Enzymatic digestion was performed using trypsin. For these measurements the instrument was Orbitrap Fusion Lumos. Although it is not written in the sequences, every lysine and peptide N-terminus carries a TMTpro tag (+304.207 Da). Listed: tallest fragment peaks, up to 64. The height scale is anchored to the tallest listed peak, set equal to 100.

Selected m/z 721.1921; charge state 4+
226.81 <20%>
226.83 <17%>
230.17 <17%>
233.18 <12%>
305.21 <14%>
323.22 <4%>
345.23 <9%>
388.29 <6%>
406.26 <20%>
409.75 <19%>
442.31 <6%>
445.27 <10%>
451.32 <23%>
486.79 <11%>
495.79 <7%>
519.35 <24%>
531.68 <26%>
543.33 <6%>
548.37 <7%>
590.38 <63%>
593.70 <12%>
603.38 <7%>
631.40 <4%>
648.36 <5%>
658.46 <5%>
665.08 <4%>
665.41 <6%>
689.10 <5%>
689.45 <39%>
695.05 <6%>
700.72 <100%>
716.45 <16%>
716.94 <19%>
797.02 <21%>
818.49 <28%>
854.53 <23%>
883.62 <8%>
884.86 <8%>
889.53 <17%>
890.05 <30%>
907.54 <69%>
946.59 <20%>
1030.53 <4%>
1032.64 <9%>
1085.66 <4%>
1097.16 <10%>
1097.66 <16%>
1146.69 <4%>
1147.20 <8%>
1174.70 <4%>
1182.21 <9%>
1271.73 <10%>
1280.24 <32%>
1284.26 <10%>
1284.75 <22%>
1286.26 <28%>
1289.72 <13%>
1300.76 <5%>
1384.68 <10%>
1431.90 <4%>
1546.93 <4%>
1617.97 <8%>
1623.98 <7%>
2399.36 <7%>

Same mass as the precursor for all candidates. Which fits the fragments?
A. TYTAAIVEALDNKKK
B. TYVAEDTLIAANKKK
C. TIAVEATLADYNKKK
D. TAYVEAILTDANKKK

Option C. Ion matches (b and y): 5 for A, 5 for B, 24 for C and 5 for D.

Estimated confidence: 0.99
Assigned peaks: tag ion (305.21) | b1 (406.26) | y2²⁺ (442.31) | y1 (451.32) | b2 (519.35) | y5³⁺ (531.68) | b3 (590.38) | y7³⁺ (593.70) | y8³⁺ (631.40) | y3²⁺ (658.46) | y9³⁺ (665.08) | y9³⁺ M+1 (665.41) | b4 (689.45) | y5²⁺ (797.02) | b5 (818.49) | y6²⁺ (854.53) | y2 (883.62) | b6 (889.53) | y7²⁺ (890.05) | y8²⁺ (946.59) | y10²⁺ (1032.64) | b8-H2O (1085.66) | y11²⁺ (1097.16) | y11²⁺ M+1 (1097.66) | y12²⁺ (1146.69) | y12²⁺ M+1 (1147.20) | b9 (1174.70) | y13²⁺ (1182.21) | b10 (1289.72)